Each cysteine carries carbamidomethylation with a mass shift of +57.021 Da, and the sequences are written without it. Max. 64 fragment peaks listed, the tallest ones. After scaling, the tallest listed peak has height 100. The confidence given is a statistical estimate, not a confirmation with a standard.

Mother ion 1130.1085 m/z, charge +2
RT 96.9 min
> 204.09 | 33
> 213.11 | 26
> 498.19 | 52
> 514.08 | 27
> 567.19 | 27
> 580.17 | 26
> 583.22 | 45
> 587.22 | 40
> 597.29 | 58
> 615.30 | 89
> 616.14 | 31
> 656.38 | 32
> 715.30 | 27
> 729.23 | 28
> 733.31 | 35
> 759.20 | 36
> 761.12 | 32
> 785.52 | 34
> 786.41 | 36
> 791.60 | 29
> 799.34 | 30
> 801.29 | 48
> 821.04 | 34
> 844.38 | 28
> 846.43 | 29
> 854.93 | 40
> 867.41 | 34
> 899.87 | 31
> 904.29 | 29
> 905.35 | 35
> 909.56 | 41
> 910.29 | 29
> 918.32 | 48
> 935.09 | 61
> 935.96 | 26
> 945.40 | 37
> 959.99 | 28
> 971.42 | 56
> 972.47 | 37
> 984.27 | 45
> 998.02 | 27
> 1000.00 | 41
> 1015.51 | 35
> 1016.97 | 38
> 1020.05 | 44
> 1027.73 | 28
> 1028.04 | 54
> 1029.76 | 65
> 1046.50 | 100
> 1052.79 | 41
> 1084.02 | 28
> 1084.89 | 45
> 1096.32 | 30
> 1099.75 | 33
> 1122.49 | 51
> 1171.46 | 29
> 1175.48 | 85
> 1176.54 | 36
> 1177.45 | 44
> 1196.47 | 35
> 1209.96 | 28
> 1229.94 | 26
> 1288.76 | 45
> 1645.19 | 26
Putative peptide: TDVSLVVDAAIETIVDSVVEGK (90%)
Molecular formula: C98H167N23O37 | Theoretical neutral mass: 2258.1893 Da | Error: +5.8 ppm | Share of listed intensity explained: 30% | Observed mass: 2258.202 Da | Order not fixed by the main ion series: T1-V6, V7-A10, I14-V15, D16-E20, G21-K22
Identified fragments: 1046.50 y10, 615.30 b6, 1175.48 y11, 597.29 b6-H2O, 971.42 b10, 498.19 b5-H2O, 1288.76 y12, 945.40 y9, 972.47 b10 M+1, 1176.54 y11 M+1, 733.31 y7, 204.09 y2, 616.14 b6 M+1, 715.30 y7-H2O, 514.08 y5-NH3

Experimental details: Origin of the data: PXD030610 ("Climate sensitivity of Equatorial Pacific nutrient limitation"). Sample details: organism: marine plankton community; material: filtered near-surface seawater particles. Proteolysis was carried out with trypsin. Acquisition instrument: Orbitrap Fusion. Low-resolution MS/MS; allow 0.5 m/z on fragment masses.